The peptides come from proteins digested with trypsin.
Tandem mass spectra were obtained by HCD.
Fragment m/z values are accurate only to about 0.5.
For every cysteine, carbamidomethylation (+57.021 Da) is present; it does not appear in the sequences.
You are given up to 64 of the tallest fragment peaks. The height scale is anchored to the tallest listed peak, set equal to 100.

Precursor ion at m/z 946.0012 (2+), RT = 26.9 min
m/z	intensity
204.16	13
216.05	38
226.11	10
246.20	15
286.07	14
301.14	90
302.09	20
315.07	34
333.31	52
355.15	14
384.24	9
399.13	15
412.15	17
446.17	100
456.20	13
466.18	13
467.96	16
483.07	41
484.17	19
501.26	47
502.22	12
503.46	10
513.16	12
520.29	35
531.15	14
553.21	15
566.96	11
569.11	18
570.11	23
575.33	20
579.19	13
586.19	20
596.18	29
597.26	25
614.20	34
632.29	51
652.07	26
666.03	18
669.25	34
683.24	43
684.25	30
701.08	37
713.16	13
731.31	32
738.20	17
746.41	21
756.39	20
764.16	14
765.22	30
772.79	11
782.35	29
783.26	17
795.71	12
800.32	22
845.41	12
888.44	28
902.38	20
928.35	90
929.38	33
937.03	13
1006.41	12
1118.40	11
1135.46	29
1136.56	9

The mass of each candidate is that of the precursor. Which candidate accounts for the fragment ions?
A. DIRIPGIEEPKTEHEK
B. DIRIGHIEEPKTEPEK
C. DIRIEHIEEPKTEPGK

(C)

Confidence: 0.98
Labelled peaks: y2 = 204.16, y3 = 301.14, y4-H2O = 412.15, y5 = 531.15, b12++ = 731.31, b6-H2O = 746.41, y7 = 756.39, y15++ = 888.44, prec-H2O++ = 937.03, b8 = 1006.41, b9 = 1135.46, b9 isotope = 1136.56